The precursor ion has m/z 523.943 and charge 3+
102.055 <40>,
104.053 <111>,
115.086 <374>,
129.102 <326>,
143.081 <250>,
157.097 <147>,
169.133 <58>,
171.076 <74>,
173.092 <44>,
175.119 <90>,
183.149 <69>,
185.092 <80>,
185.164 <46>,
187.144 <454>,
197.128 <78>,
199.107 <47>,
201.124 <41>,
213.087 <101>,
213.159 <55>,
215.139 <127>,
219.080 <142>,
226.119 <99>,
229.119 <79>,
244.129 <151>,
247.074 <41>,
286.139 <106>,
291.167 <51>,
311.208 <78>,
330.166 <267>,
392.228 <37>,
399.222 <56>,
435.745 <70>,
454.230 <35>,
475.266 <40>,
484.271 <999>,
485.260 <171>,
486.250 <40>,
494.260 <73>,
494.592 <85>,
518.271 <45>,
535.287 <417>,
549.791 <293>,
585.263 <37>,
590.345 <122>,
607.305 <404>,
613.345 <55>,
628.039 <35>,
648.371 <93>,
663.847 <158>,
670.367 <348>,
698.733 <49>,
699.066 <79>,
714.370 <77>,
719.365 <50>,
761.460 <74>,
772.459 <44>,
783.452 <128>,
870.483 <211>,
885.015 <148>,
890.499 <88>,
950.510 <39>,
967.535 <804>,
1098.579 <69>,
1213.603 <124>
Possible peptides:
* AATLDMPSLGKFYR (confident, 99%)
Molecular formula: C71H112N18O20S
Calculated mass: 1568.8021 Da
Intensity explained: 69%
Backbone bonds with an ion: 10 of 13
Source protein: N-acylglucosamine 2-epimerase (Amuc_1947, B2UNP4)
Residues: 2-15
Species: Akkermansia muciniphila
Neutral mass: 1568.807 Da
Ion assignments: 175.119 -> y1+ | 613.345 -> y4+ | 670.367 -> y5+ | 783.452 -> y6+ | 392.228 -> y6++ | 870.483 -> y7+ | 435.745 -> y7++ | 967.535 -> y8+ | 484.271 -> y8++ | 1098.579 -> y9+ | 549.791 -> y9++ | 1213.603 -> y10+ | 607.305 -> y10++ | 663.847 -> y11++ | 714.370 -> y12++ | 143.081 -> b2+ | 244.129 -> b3+ | 950.510 -> y8-NH3+ | 475.266 -> y8-H2O++ | 226.119 -> b3-H2O+ | 454.230 -> b5-H2O+ | 115.086 -> a2+ | 173.092 -> int. AT | 185.092 -> int. PS | 187.144 -> int. TL-CO | 197.128 -> int. TL-H2O | 201.124 -> int. SL | 215.139 -> int. TL | 219.080 -> int. DM-CO | 229.119 -> int. LD | 247.074 -> int. DM | 330.166 -> int. TLD | 104.053 -> imm(M)
Further peaks fit a co-eluting peptide: GVELIPFSGK, 2+, precursor 523.80. Ions: 157.097 -> b2+ | 286.139 -> b3+ | 291.167 -> y3+ | 399.222 -> b4+ | 535.287 -> y5+ | 648.371 -> y6+ | 761.460 -> y7+ | 890.499 -> y8+

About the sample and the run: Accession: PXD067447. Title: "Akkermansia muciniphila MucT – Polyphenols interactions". The material is from Akkermansia muciniphila ATCC BAA-835. Digestion enzyme: trypsin. These are HCD spectra acquired on Orbitrap Exploris 480.